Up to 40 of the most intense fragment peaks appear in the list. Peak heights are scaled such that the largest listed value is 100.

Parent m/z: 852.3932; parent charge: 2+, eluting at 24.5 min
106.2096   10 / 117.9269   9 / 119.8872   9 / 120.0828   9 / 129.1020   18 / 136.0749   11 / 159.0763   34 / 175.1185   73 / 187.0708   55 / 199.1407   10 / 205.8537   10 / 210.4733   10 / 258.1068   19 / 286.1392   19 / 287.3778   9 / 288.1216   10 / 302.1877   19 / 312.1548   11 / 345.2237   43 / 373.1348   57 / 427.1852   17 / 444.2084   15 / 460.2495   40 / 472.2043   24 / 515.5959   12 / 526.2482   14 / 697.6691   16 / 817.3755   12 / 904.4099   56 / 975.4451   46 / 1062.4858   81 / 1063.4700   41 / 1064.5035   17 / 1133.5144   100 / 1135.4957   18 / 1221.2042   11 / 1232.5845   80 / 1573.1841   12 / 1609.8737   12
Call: GEADVVASASQNDDAVR
Certainty: confident
Not ruled out: -
PTMs: none; Chemical formula: C67H110N22O30; Error: -2.3 ppm; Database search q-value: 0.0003; Protein match: Uncharacterized protein (PHATRDRAFT_48895, B7G8S0); Location: 95-111; Neutral mass: 1702.772 Da; Residues whose order the peaks leave open: G1-E2, Q11-D13, A15-V16
Fragment annotation:
106.2096   10 ? / 117.9269   9 ? / 119.8872   9 ? / 120.0828   9 ? / 129.1020   18 ? / 136.0749   11 ? / 159.0763   34 a2 / 175.1185   73 y1 / 187.0708   55 b2 / 199.1407   10 ? / 205.8537   10 ? / 210.4733   10 ? / 258.1068   19 b3 / 286.1392   19 int. ADV / 287.3778   9 ? / 288.1216   10 ? / 302.1877   19 ? / 312.1548   11 ? / 345.2237   43 y3 / 373.1348   57 b4 / 427.1852   17 ? / 444.2084   15 a5 / 460.2495   40 y4 / 472.2043   24 b5 / 515.5959   12 ? / 526.2482   14 ? / 697.6691   16 ? / 817.3755   12 y7 / 904.4099   56 y8 / 975.4451   46 y9 / 1062.4858   81 y10 / 1063.4700   41 ? / 1064.5035   17 ? / 1133.5144   100 y11 / 1135.4957   18 ? / 1221.2042   11 ? / 1232.5845   80 y12 / 1573.1841   12 ? / 1609.8737   12 ?

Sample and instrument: The sample material stems from Phaeodactylum tricornutum. Digestion: trypsin. Instrument: Q Exactive HF; fragmentation: HCD.